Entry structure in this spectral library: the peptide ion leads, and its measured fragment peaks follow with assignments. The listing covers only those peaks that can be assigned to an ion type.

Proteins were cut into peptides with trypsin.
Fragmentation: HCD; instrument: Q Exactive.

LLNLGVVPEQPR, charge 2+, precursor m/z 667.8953
102.055 13 E immonium
175.120 19 y1
199.180 29 a2
227.175 27 b2
272.173 9 y2
285.155 28 internal NLG
341.218 62 b3
384.224 11 internal NLGV
626.325 89 y5
725.393 54 y6
824.463 28 y7
881.483 100 y8
994.571 17 y9
1108.616 17 y10
Posterior probability: 0.99